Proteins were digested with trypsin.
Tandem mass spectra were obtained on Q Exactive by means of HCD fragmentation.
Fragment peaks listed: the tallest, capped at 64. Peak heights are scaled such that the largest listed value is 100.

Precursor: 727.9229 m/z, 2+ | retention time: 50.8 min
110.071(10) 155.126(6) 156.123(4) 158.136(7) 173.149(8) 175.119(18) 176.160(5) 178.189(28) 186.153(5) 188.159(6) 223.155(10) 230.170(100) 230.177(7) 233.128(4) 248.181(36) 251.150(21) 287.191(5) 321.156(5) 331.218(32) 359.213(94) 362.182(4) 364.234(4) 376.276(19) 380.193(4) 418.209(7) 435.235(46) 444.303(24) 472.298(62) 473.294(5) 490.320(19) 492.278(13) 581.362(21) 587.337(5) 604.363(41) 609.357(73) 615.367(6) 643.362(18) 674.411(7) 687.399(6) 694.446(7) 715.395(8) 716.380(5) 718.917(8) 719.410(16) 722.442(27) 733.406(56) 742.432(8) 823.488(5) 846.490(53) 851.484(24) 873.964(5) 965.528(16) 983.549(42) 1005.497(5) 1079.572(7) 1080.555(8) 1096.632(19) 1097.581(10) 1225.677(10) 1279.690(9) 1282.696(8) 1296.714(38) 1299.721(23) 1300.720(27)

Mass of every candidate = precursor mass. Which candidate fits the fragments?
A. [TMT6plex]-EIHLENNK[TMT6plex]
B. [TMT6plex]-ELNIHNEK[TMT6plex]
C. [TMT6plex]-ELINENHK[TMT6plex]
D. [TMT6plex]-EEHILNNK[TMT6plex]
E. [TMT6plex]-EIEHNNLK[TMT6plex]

A fits best.

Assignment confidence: 99%
Peak labels: 230.170 is tag ion; 359.213 is b1; 609.357 is b3; 472.298 is b2; 733.406 is y4; 846.490 is y5; 983.549 is y6; 604.363 is y3; 331.218 is a1; 722.442 is b4; 851.484 is b5; 444.303 is a2; 251.150 is int(IH); 581.362 is a3; 376.276 is y1; 490.320 is y2; 1096.632 is y7; 719.410 is prec-NH3^2; 965.528 is b6; 492.278 is y6^2; 110.071 is imm H; 223.155 is int(IH-CO); 718.917 is prec-H2O^2; 715.395 is y4-H2O; 1079.572 is b7; 694.446 is a4; 716.380 is y4-NH3; 587.337 is y3-NH3; 473.294 is y2-NH3; 823.488 is a5; 380.193 is int(HLE); 362.182 is int(HLE-H2O); 364.234 is int(IHL)